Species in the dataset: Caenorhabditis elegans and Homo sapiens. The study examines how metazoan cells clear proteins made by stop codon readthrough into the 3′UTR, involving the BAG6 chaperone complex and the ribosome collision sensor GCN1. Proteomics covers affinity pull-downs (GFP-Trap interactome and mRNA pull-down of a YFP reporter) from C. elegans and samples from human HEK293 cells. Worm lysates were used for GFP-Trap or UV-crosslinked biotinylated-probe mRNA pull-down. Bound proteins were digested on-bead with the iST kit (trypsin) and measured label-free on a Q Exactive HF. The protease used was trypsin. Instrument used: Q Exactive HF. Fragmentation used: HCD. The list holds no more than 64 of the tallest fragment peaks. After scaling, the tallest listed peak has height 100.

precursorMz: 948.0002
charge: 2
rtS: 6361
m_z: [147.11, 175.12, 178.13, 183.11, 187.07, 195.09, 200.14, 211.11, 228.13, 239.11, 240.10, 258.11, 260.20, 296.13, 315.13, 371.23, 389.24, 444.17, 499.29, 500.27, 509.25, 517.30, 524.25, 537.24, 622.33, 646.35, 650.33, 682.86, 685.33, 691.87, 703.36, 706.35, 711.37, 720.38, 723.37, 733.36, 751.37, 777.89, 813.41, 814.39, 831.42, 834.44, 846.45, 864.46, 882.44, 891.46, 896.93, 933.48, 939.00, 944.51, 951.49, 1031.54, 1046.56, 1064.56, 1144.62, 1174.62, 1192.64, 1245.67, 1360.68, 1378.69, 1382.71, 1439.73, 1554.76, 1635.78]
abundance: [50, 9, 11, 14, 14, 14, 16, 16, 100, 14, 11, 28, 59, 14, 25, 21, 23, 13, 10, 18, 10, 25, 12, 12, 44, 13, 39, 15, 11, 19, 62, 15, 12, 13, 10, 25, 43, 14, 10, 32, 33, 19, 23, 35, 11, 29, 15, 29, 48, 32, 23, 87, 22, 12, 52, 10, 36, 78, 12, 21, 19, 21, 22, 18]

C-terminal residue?
It is lysine (K).

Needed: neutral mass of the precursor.
1893.986 Da, the result of (m/z minus 1.00728) times 2.

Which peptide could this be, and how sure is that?
INLDGHTLSIQGEQELK 99%

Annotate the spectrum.
147.11 -> y1, 187.07 -> internal GE, 195.09 -> internal GH, 200.14 -> a2, 211.11 -> b2-NH3, 228.13 -> b2, 239.11 -> internal HT, 240.10 -> internal EQ-H2O, 258.11 -> internal EQ, 260.20 -> y2, 296.13 -> internal GHT, 315.13 -> internal QGE, 371.23 -> y3-H2O, 389.24 -> y3, 444.17 -> internal GEQE, 499.29 -> y4-H2O, 500.27 -> y4-NH3, 517.30 -> y4, 622.33 -> a6, 646.35 -> y5, 650.33 -> b6, 682.86 -> y12-H2O++, 691.87 -> y12++, 703.36 -> y6, 711.37 -> y13-H2O++, 720.38 -> y13++, 723.37 -> a7, 733.36 -> b7-H2O, 751.37 -> b7, 777.89 -> y14++, 813.41 -> y7-H2O, 814.39 -> y7-NH3, 831.42 -> y7, 834.44 -> y15++, 846.45 -> b8-H2O, 864.46 -> b8, 882.44 -> y16-H2O++, 891.46 -> y16++, 933.48 -> b9-H2O, 939.00 -> precursor-H2O++, 944.51 -> y8, 951.49 -> b9, 1031.54 -> y9, 1046.56 -> b10-H2O, 1064.56 -> b10, 1144.62 -> y10, 1174.62 -> b11-H2O, 1192.64 -> b11, 1245.67 -> y11, 1360.68 -> b13-H2O, 1378.69 -> b13, 1382.71 -> y12, 1439.73 -> y13, 1554.76 -> y14, 1635.78 -> b15

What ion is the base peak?
The peak at m/z 228.13 is assigned to b2, which represents the first 2 residues (IN), charge 1+.

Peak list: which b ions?
b2, b6, b7, b8, b9, b10, b11, b13 and b15.

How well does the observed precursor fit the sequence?
Theoretical m/z 947.9971; mass error +3.3 ppm.